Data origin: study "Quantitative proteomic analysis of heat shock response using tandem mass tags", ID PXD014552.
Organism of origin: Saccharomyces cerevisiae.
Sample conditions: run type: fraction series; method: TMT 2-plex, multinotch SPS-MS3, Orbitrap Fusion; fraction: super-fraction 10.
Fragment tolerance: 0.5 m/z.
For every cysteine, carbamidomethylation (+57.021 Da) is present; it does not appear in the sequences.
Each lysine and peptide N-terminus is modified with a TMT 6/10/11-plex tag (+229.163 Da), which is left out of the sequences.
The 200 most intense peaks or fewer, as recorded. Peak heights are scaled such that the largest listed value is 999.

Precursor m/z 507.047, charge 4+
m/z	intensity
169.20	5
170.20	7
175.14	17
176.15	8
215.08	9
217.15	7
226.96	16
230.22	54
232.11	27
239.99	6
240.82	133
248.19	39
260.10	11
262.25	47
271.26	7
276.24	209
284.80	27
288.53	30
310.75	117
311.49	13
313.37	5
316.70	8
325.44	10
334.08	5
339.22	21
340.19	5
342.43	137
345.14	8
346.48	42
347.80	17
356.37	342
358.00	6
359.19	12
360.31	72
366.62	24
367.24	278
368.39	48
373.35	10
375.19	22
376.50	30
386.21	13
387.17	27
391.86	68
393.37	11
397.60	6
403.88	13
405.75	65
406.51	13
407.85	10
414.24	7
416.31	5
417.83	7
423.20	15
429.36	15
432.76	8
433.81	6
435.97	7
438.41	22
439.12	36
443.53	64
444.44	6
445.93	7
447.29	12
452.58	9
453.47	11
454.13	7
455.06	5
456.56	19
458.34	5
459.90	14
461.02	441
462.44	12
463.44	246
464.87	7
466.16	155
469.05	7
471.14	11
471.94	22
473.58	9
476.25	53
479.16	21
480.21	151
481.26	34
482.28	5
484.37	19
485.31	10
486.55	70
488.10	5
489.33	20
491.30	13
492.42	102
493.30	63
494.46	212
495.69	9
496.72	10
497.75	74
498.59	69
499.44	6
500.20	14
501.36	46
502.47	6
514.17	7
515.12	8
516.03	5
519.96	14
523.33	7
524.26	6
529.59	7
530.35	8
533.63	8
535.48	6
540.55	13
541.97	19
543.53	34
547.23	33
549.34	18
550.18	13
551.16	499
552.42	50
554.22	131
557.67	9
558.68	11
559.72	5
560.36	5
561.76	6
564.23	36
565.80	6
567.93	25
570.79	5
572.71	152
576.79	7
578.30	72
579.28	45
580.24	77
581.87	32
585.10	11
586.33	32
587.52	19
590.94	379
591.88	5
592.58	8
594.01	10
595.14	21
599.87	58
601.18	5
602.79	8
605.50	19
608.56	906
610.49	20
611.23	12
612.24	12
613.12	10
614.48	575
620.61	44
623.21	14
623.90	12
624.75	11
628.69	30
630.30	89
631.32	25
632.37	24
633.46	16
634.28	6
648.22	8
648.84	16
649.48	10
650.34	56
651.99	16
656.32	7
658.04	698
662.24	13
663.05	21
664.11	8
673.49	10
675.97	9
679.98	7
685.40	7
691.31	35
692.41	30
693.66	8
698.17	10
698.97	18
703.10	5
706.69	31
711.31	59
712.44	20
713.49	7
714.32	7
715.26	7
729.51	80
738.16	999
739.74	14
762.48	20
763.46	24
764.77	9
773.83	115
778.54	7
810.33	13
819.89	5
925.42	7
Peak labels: [(387.17, "y3"), (501.36, "y4"), (630.30, "y5"), (494.46, "y6^2"), (608.56, "y8^2"), (658.04, "y9^2"), (738.16, "y10^2"), (492.42, "y10^3"), (773.83, "y11^2"), (367.24, "b1"), (480.21, "b2"), (240.82, "b2^2"), (276.24, "b3^2"), (711.31, "b4"), (356.37, "b4^2"), (463.44, "b6^2"), (466.16, "b8^3"), (339.22, "a1"), (551.16, "b3 or y7^2"), (368.39, "b1 M+1"), (481.26, "b2 M+1"), (502.47, "y4 M+1"), (631.32, "y5 M+1"), (712.44, "b4 M+1")]
Match: HLACVDLKENVLR, near certain
Molecular formula: C83[13C]8H155N23[15N]2O24S; Monoisotopic mass: 2024.1607 Da; Protein: DNA damage-inducible protein 1 (DDI1, P40087); Protein positions: 297-309; Order not shown by the fragments: V11-R13